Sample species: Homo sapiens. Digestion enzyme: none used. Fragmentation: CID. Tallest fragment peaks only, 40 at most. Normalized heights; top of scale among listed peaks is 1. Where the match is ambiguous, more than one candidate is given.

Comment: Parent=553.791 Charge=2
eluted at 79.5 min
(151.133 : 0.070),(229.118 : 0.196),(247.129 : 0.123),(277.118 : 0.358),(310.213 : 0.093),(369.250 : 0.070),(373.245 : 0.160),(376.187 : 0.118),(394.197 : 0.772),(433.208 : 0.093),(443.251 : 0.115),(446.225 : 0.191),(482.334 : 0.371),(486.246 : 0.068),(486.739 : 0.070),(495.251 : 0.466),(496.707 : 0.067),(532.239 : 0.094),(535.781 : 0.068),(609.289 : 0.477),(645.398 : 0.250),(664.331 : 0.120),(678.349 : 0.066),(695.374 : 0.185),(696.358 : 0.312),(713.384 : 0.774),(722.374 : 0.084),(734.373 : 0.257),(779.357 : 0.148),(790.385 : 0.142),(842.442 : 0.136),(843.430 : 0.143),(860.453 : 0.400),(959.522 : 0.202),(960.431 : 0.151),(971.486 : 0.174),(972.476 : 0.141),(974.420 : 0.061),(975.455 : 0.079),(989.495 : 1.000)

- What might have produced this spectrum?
  - LTIDNGVFEV (confidence 0.99)

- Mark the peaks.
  {"y2-H2O": 229.118, "y2": 247.129, "int FE": 277.118, "b3-H2O": 310.213, "y3-H2O": 376.187, "y3": 394.197, "int GVFE": 433.208, "b4": 443.251, "y6": 664.331, "b7-H2O": 695.374, "b7-NH3": 696.358, "b7": 713.384, "y7": 779.357, "b8-H2O": 842.442, "b8-NH3": 843.430, "b8": 860.453, "b9-H2O": 971.486, "b9-NH3": 972.476, "b9": 989.495}

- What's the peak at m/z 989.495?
  At m/z 989.495: b9, corresponding to the first 9 residues (LTIDNGVFE), charge 1+.

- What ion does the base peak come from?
  m/z 989.495 = b9; the first 9 residues (LTIDNGVFE), charge 1+.

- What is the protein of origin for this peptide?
  Endoplasmic reticulum chaperone BiP (HSPA5, P11021), residues 235 to 244.

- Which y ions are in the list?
  y2, y3, y6 and y7.